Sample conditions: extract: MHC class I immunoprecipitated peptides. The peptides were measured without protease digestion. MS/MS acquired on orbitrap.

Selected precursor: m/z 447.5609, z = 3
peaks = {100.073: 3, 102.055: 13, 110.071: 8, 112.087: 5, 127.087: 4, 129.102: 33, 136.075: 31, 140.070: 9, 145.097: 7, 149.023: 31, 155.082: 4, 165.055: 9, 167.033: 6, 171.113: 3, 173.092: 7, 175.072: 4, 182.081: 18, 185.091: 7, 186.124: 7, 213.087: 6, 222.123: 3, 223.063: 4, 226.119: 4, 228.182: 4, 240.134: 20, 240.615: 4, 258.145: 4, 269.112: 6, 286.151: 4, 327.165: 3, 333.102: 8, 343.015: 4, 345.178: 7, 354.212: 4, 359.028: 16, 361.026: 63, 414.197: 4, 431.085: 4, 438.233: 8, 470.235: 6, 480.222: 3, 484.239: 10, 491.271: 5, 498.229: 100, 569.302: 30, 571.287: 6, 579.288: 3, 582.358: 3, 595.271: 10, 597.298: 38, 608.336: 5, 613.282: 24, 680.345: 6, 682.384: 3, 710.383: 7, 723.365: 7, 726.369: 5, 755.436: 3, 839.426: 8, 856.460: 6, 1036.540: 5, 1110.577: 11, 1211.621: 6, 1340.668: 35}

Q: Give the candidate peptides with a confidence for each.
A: ETERVLEKSSY (very strong, 99%)

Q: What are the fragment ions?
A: 498.229 = b4-H2O, 597.298 = b5-H2O, 1340.668 = prec, 136.075 = immonium Y, 613.282 = y5, 240.134 = EK-H2O internal, 182.081 = y1, 102.055 = a1, 1110.577 = y9, 484.239 = y4, 595.271 = y5-H2O, 839.426 = b7-H2O, 710.383 = b6-H2O, 345.178 = EKS internal, 1211.621 = y10, 269.112 = y2, 213.087 = b2-H2O, 726.369 = y6, 491.271 = y8^2, 112.087 = immonium R-NH3, 175.072 = SS internal, 286.151 = ER internal, 258.145 = EK internal, 327.165 = EKS-H2O internal

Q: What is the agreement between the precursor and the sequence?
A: The expected m/z is 447.5613, making the error -0.8 ppm.